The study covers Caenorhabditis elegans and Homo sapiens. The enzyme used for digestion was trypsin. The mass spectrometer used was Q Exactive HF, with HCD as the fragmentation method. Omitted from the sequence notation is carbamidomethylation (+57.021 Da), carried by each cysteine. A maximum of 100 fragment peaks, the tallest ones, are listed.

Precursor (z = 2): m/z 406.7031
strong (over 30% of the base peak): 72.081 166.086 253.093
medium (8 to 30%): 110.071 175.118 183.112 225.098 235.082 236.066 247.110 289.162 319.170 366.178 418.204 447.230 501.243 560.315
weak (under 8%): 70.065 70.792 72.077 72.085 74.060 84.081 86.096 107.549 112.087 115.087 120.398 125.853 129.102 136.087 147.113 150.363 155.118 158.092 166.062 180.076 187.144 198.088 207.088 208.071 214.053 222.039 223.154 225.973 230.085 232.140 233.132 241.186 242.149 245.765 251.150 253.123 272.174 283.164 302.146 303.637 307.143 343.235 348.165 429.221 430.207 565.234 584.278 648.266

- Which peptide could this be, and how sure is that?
  1. DHLQSGR (99%)

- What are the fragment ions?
  175.118: y1, 232.140: y2, 319.170: y3, 447.230: y4, 560.315: y5, 253.093: b2, 366.178: b3, 158.092: y1-NH3, 302.146: y3-NH3, 429.221: y4-H2O, 430.207: y4-NH3, 235.082: b2-H2O, 348.165: b3-H2O, 225.098: a2, 223.154: internal HL-CO, 242.149: internal LQ, 251.150: internal HL, 86.096: L/I immonium, 110.071: H immonium, 112.087: R-NH3 immonium

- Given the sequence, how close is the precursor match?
  Against the calculated m/z of 406.7041, the error is -2.5 ppm.

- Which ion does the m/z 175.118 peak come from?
  For m/z 175.118, the assignment is y1: the last residue (R), charge 1+.

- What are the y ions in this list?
  y1, y2, y3, y4 and y5.